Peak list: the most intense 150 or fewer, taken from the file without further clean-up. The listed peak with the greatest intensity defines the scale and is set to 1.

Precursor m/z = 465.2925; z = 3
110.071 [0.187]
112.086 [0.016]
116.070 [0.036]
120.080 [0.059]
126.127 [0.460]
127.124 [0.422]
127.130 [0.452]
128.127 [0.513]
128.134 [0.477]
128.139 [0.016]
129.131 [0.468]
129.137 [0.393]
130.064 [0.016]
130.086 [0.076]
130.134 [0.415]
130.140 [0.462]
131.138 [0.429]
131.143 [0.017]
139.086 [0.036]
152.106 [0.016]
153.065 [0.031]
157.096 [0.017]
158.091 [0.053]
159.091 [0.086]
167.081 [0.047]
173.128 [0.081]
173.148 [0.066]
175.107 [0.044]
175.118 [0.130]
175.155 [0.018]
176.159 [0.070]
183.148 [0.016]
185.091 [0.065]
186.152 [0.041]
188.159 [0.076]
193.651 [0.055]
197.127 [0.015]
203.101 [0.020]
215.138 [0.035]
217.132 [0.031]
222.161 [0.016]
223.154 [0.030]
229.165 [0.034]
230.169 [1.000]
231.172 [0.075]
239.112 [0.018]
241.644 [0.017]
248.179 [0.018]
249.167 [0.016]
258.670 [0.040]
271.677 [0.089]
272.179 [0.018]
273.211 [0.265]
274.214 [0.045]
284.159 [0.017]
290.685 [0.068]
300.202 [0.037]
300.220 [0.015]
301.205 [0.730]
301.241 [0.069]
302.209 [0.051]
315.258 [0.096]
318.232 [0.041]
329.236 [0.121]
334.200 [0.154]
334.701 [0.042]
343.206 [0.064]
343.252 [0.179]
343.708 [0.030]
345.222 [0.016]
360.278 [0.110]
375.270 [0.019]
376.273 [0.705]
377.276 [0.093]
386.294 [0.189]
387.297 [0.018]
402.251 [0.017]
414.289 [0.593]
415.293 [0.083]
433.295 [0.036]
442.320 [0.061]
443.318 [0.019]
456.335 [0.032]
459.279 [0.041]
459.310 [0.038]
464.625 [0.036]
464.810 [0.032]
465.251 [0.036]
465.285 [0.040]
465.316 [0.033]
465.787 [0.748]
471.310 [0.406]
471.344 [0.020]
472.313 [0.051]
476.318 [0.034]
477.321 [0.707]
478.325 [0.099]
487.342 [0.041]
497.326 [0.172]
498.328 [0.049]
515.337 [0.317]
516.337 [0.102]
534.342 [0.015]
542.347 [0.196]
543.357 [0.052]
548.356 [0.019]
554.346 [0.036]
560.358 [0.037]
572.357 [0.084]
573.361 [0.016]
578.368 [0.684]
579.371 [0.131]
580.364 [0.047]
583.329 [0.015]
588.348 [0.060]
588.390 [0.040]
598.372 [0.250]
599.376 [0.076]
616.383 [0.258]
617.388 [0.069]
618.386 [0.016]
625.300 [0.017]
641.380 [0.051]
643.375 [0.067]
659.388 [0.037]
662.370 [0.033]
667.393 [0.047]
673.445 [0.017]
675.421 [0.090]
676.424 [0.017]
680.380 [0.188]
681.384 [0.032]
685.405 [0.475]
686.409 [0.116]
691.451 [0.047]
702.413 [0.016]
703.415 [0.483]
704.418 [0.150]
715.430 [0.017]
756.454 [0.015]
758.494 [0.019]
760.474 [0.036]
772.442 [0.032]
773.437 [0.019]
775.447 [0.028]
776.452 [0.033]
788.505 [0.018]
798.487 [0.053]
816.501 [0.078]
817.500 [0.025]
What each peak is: 376.273 -> y_1; 477.321 -> y_2; 578.368 -> y_3; 691.451 -> y_4; 301.205 -> b_1; 414.289 -> b_2; 515.337 -> b_3; 616.383 -> b_4; 703.415 -> b_5; 816.501 -> b_6; 459.310 -> y_2-18; 560.358 -> y_3-18; 673.445 -> y_4-18; 760.474 -> y_5-18; 497.326 -> b_3-18; 598.372 -> b_4-18; 685.405 -> b_5-18; 798.487 -> b_6-18; 273.211 -> a_1; 386.294 -> a_2; 487.342 -> a_3; 588.390 -> a_4; 675.421 -> a_5; 788.505 -> a_6; 175.107 -> internal TT-28; 185.091 -> internal TT-18; 197.127 -> internal IT-18; 203.101 -> internal TT; 215.138 -> internal IT; 230.169 -> tag ion; 126.127 -> reporter; 127.124 -> reporter; 127.130 -> reporter; 128.127 -> reporter; 128.134 -> reporter; 128.139 -> reporter; 129.131 -> reporter; 129.137 -> reporter; 130.134 -> reporter; 130.140 -> reporter; 131.138 -> reporter; 131.143 -> reporter; 231.172 -> tag ion iso1; 274.214 -> a_1 iso1; 302.209 -> b_1 iso1; 377.276 -> y_1 iso1; 387.297 -> a_2 iso1; 415.293 -> b_2 iso1; 478.325 -> y_2 iso1; 498.328 -> b_3-18 iso1; 516.337 -> b_3 iso1; 579.371 -> y_3 iso1; 599.376 -> b_4-18 iso1; 617.388 -> b_4 iso1; 618.386 -> b_4 iso2; 676.424 -> a_5 iso1; 686.409 -> b_5-18 iso1; 704.418 -> b_5 iso1; 817.500 -> b_6 iso1
Top candidate: [+229.1629]-AITTSLTTK[+229.1629] (prob. 0.99)
Theoretical neutral mass: 1392.8594 Da
Mass error: -2.7 ppm
Matched intensity: 71%
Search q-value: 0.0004
Observed mass: 1392.856 Da

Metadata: Species in the dataset: Mus musculus and Rattus norvegicus. The proteins underwent trypsin digestion. The spectra were recorded on Q Exactive HF.